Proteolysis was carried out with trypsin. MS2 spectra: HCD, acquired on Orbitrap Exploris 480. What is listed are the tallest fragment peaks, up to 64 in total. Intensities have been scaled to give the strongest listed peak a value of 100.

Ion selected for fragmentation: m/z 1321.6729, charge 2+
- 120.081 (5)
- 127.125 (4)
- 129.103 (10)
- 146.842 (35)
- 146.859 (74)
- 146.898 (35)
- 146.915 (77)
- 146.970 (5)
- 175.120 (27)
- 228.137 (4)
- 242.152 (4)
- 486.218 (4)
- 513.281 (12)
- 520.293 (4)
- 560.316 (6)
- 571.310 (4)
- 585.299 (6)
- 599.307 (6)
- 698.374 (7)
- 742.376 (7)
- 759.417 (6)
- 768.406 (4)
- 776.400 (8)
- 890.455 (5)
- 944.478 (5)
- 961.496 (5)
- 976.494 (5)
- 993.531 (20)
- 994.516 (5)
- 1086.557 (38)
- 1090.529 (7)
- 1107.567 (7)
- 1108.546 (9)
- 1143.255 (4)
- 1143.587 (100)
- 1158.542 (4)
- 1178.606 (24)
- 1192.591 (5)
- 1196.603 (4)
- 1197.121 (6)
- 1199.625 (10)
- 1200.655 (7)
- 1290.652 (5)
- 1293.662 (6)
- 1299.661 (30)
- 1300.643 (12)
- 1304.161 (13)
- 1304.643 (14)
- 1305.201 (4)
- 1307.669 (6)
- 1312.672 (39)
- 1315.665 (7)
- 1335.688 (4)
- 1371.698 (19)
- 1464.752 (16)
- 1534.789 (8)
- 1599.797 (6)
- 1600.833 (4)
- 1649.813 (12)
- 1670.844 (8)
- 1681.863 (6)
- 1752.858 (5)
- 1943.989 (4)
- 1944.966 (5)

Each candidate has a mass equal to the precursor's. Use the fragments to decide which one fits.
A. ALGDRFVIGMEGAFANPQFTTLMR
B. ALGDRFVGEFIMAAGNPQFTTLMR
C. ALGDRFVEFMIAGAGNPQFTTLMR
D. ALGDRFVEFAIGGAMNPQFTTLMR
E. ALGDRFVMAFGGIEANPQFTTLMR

(E)

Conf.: almost certain
Peak identities: 120.08 immonium F, 175.12 y1, 228.14 int GGI, 242.15 b3, 513.28 b5, 520.29 y4, 742.38 b7-NH3, 759.42 b7, 768.41 y6, 890.46 b8, 944.48 b9-NH3, 961.50 b9, 976.49 y8-NH3, 993.53 y8, 1090.53 b10-H2O, 1107.57 y9, 1108.55 b10, 1143.59 y20²⁺, 1178.61 y10, 1192.59 y21-NH3²⁺, 1312.67 prec-H2O²⁺, 1335.69 b13, 1464.75 b14, 1534.79 y14, 1649.81 b16, 1681.86 y15, 1752.86 y16